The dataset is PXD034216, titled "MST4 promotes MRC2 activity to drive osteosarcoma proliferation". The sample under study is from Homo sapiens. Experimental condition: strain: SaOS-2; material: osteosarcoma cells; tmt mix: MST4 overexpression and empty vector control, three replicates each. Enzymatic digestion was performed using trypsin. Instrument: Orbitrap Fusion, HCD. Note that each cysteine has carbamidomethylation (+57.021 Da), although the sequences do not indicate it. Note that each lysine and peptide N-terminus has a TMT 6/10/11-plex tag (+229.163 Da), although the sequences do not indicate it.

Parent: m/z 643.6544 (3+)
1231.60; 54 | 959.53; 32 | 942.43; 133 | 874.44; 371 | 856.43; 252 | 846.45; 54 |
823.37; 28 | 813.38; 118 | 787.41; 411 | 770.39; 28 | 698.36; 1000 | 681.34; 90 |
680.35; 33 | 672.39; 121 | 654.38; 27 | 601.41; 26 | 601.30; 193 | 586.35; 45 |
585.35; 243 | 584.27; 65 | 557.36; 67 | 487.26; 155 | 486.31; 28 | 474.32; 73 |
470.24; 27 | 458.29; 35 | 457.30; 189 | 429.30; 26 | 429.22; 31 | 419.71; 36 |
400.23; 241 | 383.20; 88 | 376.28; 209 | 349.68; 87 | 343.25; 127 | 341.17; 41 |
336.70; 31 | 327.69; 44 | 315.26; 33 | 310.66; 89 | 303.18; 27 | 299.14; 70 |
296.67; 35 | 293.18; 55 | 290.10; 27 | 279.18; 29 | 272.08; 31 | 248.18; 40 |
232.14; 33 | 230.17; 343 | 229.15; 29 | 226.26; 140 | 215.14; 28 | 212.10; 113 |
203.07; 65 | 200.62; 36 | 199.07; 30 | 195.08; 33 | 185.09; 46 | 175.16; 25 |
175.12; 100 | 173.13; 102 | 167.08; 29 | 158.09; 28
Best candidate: LNQSDSIEDPNSPAGR
ID confidence: 99%
Other possibilities: n/a
Elemental formula: C76[13C]4H130N23[15N]O31 | Monoisotopic mass: 1927.9438 Da | Precursor error: -1.3 ppm | Intensity explained: 81% | Cleavages seen: 15 of 15 | From protein: Protein Hook homolog 3 (HOOK3, Q86VS8) | Organism: Homo sapiens | Neutral mass: 1927.941 Da | Stretches of unproven order: none
Peak assignments:
y7	698.36
b5	787.41
b6	874.44
whole tag	230.17
b6-H2O	856.43
b3	585.35
y4	400.23
y6	601.30
b2	457.30
y5	487.26
y9	942.43
b1	343.25
b4	672.39
y8	813.38
int PN	212.10
y1	175.12
y7-NH3	681.34
y4-NH3	383.20
y7²⁺	349.68
int PNS	299.14
a3	557.36
int SD	203.07
y6-NH3	584.27
b9	1231.60
a6	846.45
int SP	185.09
y7-NH3²⁺	341.17
y4²⁺	200.62
y2	232.14
y7-H2O	680.35
a1	315.26
int SDS-H2O	272.08
int SP-H2O	167.08
b5-NH3	770.39
y1-NH3	158.09
int SDS	290.10
b4-H2O	654.38
y3	303.18
y5-NH3	470.24
a2	429.30